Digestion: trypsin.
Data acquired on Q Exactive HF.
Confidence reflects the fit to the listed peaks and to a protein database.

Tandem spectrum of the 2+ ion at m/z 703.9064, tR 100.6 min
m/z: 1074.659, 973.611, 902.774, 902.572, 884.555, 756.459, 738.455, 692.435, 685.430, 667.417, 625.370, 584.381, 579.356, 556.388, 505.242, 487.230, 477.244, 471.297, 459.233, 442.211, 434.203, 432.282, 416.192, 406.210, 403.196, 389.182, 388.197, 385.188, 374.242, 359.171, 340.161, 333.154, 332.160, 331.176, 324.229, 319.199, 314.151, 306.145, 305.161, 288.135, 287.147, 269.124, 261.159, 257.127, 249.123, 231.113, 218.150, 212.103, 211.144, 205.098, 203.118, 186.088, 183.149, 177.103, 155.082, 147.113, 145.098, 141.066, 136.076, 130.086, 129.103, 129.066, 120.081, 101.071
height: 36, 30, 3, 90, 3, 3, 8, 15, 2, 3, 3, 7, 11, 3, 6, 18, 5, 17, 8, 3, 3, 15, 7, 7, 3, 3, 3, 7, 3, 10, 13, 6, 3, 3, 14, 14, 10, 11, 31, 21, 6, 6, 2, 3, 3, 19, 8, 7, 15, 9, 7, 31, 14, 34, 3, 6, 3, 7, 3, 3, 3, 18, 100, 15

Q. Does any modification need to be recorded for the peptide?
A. Nope.

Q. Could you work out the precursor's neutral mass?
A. That works out to 1405.798 Da: (m/z − 1.00728) × 2.

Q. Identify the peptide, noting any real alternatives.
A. GAGFTAPILFLTAK, probability 99%

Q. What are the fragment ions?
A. 101.071 (a2) | 120.081 (immonium F) | 129.066 (b2) | 129.103 (y1-H2O) | 130.086 (y1-NH3) | 147.113 (y1) | 177.103 (int(GF-CO)) | 183.149 (int(PI-CO)) | 186.088 (b3) | 205.098 (int(GF)) | 211.144 (int(PI)) | 218.150 (y2) | 231.113 (int(FT-H2O)) | 249.123 (int(FT)) | 261.159 (int(LF)) | 288.135 (int(GFT-H2O)) | 305.161 (a4) | 306.145 (int(GFT)) | 319.199 (y3) | 324.229 (int(PIL)) | 333.154 (b4) | 374.242 (int(ILF)) | 406.210 (a5) | 416.192 (b5-H2O) | 432.282 (y4) | 434.203 (b5) | 471.297 (int(PILF)) | 477.244 (a6) | 487.230 (b6-H2O) | 505.242 (b6) | 579.356 (y5) | 584.381 (int(PILFL)) | 685.430 (int(PILFLT)) | 692.435 (y6) | 884.555 (y8-H2O) | 902.572 (y8) | 973.611 (y9) | 1074.659 (y10)

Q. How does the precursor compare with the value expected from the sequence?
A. A theoretical m/z of 703.9057 puts the error at +0.9 ppm.

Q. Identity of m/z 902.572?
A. m/z 902.572 = y8; the last 8 residues (PILFLTAK), charge 1+.